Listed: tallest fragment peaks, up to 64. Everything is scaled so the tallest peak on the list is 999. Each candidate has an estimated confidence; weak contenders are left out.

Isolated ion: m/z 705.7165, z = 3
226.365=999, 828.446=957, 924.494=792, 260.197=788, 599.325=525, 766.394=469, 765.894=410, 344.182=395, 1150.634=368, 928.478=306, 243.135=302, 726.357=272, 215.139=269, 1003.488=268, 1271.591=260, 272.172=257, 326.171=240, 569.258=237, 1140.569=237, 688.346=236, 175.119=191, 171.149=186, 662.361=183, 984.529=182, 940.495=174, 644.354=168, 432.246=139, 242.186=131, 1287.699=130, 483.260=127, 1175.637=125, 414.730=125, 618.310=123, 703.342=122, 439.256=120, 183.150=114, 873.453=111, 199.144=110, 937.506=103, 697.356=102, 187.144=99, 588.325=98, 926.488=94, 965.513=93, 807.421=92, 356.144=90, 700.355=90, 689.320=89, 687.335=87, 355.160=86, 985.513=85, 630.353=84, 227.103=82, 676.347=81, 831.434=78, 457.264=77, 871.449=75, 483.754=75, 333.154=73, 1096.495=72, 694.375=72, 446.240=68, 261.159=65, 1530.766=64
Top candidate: IETIKPEEPLHPIAN[Deamidated]GDIK - 98%
Chemical formula: C95H155N23O31; Error: +0.8 ppm; Backbone bonds with an ion: 10 of 18; Protein: SUN domain-containing ossification factor (SUCO, Q9UBS9); Protein positions: 1118-1136; Neutral mass: 2114.128 Da; Stretches of unproven order: I1-E2, P6-E8, P9-L10, P12-I13, A14-N15, G16-D17, I18-K19
Ion assignments: 260.197 -> y2+, 432.246 -> y4+, 618.310 -> y6+, 828.446 -> y8+, 414.730 -> y8++, 965.513 -> y9+, 483.260 -> y9++, 1175.637 -> y11+, 588.325 -> y11++, 1530.766 -> y14+, 765.894 -> y14++, 243.135 -> b2+, 344.182 -> b3+, 457.264 -> b4+, 940.495 -> b8+, 1150.634 -> b10+, 1287.699 -> b11+, 644.354 -> b11++, 928.478 -> b17++, 242.186 -> y2-H2O+, 326.171 -> b3-H2O+, 439.256 -> b4-H2O+, 215.139 -> a2+, 227.103 -> PE internal, 356.144 -> PEE internal, 569.258 -> PIAN[Deamidated]GD internal, 703.342 -> PEEPLH internal, 766.394 -> y14++ isotope

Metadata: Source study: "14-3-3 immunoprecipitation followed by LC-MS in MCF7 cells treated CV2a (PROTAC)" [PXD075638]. The specimen is from Homo sapiens. Sample conditions: strain: MCF7; material: cells; extract: pan-14-3-3 immunoprecipitation. Digest: trypsin. Setup: Orbitrap Exploris 480, HCD.